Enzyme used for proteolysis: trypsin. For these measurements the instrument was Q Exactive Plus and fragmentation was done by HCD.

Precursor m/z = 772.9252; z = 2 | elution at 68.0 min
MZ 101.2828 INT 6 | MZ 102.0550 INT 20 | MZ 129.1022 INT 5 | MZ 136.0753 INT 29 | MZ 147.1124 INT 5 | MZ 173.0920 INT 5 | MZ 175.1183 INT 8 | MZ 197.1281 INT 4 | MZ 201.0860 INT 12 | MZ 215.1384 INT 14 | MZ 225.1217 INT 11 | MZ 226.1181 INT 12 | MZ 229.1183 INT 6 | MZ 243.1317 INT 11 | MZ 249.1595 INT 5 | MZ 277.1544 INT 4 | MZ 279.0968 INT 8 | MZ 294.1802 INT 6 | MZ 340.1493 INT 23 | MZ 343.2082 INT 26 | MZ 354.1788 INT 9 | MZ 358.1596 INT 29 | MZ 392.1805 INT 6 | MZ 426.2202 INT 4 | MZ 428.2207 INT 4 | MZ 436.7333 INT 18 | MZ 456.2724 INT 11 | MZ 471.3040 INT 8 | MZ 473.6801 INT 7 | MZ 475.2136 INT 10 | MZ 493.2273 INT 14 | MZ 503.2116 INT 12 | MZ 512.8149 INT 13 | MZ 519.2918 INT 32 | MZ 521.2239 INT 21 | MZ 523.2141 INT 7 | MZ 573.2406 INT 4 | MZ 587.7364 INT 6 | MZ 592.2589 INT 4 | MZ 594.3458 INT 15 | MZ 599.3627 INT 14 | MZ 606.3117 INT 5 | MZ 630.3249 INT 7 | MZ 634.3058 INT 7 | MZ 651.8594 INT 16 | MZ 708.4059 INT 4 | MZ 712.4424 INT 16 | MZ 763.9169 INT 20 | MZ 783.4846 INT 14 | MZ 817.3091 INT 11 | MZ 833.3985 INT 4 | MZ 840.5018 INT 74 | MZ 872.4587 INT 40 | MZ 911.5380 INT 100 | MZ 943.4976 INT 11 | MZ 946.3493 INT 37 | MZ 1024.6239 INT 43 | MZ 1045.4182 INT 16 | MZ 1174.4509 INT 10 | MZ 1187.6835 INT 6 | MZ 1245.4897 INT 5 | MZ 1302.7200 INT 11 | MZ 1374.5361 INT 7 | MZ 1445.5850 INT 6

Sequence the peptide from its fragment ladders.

The precursor at m/z 772.9252, charge 2+, has a neutral mass of 1543.836 Da.

y series (read from the C-terminus; start 19.018, water plus a proton):
y1 175.1183: +156.1005 = R
y3 343.2082: +168.0899 = a gap that may be A + P (this step gives no order)
y4 471.3040: +128.0958 = K
y5 599.3627: +128.0587 = Q
y6 712.4424: +113.0797 = L/I
y7 783.4846: +71.0422 = A
y8 840.5018: +57.0172 = G
y9 911.5380: +71.0362 = A
y10 1024.6239: +113.0859 = L/I
y11 1187.6835: +163.0596 = Y
y12 1302.7200: +115.0365 = D
What remains between the final y ion and the whole peptide (MH+)? 242.12 = a gap that may be E + L/I, or K + N (this step gives no order)

b ions, from the N-terminus, starting at a proton (1.007):
b2 243.1317: +242.1244 = a gap that may be E + L/I, or K + N (this step gives no order)
b3 358.1596: +115.0279 = D
b4 521.2239: +163.0643 = Y
b5 634.3058: +113.0819 = L/I
b ion 833.3985: +199.0927 = a gap that may be A + Q (this step gives no order)

Reading, N- to C-terminus: [242.1244 Da]DYLAGALQK[168.0899 Da]R (unresolved stretches are given as masses). I and L are not distinguished.

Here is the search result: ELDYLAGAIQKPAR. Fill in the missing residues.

EL weighs 242.127, for the gap of 242.1244.
PA weighs 168.090, for the gap of 168.0899.
The peptide's calculated mass is 1543.836 Da.

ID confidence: 99%
Peaks accounted for: 102.0550: a1+, 136.0753: Imm-Y, 175.1183: y1+, 215.1384: a2+, 225.1217: b2-H2O+, 229.1183: int(LD), 243.1317: b2+, 249.1595: int(YL-CO), 277.1544: int(YL), 279.0968: int(DY), 340.1493: b3-H2O+, 343.2082: y3+, 358.1596: b3+, 392.1805: int(LDY), 456.2724: y9++, 471.3040: y4+, 493.2273: a4+, 503.2116: b4-H2O+, 512.8149: y10++, 521.2239: b4+, 594.3458: y11++, 599.3627: y5+, 606.3117: a5+, 634.3058: b5+, 651.8594: y12++, 708.4059: y13++, 712.4424: y6+, 763.9169: p-H2O++, 783.4846: y7+, 833.3985: b8+, 840.5018: y8+, 911.5380: y9+, 1024.6239: y10+, 1187.6835: y11+, 1302.7200: y12+